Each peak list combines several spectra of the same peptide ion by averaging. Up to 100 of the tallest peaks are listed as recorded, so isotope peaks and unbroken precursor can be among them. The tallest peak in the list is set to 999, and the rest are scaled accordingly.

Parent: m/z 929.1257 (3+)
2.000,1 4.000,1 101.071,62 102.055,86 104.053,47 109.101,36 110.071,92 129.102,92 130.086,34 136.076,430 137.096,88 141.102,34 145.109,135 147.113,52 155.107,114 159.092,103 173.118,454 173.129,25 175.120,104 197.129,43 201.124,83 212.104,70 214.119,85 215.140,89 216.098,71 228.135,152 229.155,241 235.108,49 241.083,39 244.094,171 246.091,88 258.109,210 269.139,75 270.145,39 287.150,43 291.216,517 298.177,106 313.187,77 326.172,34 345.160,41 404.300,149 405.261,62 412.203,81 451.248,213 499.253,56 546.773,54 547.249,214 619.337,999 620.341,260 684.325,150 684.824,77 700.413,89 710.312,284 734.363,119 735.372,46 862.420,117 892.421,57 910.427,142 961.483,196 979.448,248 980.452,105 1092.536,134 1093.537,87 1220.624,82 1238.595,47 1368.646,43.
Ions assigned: 291.216 y1+ +K[iTRAQ4plex], 451.248 y2+ +C[Carbamidomethyl], 619.337 y4+ +PA, 734.363 y5+ +D, 862.420 y6+ +Q, 961.483 y7+ +V, 547.249 b4+, 710.312 b5+ +Y, 910.427 b7+ +LS, 1238.595 b10+ +SIQ, 892.421 b7-H2O+, 979.448 b8-H2O+, 1092.536 b9-H2O+, 173.129 int. LS-CO, 201.124 int. LS, 214.119 int. NV, 216.098 int. QD-CO, 228.135 int. VQ, 244.094 int. QD, 246.091 int. MN, 258.109 int. QE, 313.187 int. NVV, 345.160 int. MNV, 101.071 immonium Q, 102.055 immonium E, 104.053 immonium M, 136.076 immonium Y, 145.109 tag ion, 620.341 y4+ iso1, 735.372 y5+ iso1, 980.452 b8-H2O+ iso1, 1093.537 b9-H2O+ iso1
First choice: [iTRAQ4plex]-SAEDYLSSIQEIMNVVQDPAC[Carbamidomethyl]K[iTRAQ4plex] - 0.90
Elemental formula: C113[13C]6H193N29[15N]2O41S2
Theoretical neutral mass: 2784.3554 Da
Share of listed intensity explained: 66%

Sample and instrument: Source organism: Plasmodium falciparum. For these spectra the fragmentation method was HCD.